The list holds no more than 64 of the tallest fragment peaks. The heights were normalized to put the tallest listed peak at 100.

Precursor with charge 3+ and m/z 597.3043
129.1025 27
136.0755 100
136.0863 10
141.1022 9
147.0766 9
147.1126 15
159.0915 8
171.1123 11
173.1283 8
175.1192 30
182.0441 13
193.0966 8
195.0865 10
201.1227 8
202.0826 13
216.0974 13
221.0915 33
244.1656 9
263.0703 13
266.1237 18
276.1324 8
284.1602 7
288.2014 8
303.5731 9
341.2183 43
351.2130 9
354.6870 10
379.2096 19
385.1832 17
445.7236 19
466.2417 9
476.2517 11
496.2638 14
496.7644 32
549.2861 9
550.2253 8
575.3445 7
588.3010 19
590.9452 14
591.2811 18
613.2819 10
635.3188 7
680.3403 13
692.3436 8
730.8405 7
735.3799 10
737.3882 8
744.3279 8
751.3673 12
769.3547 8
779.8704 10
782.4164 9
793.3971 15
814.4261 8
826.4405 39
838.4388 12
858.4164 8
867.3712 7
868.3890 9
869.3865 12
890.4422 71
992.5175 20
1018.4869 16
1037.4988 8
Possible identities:
#1 YGTSIAGHIPTGFM[Oxidation]PPK	99%
Modified residues: oxidation on M14
Molecular formula: C82H124N20O23S
Calculated monoisotopic mass: 1788.8869 Da
Bond coverage: 8 of 16
Residues the ladder does not order: Y1-G2, T3-I9, F13-M14
Assignments:
* 147.1126 = y1
* 244.1656 = y2
* 341.2183 = y3
* 171.1123 = y3++
* 635.3188 = y5
* 692.3436 = y6
* 793.3971 = y7
* 890.4422 = y8
* 445.7236 = y8++
* 221.0915 = b2
* 129.1025 = y1-H2O
* 826.4405 = y8-CH4SO
* 769.3547 = b8-H2O
* 385.1832 = b8-H2O++
* 193.0966 = a2
* 266.1237 = internal-AGH
* 379.2096 = internal-IAGH
* 136.0755 = immonium Y

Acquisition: The sample comes from Bos taurus. The sample: strain: German Holstein; material: kidney cortex and medulla; medium: total mixed ration, 15% crude protein. Enzyme: trypsin. Instrument of acquisition: Q Exactive HF.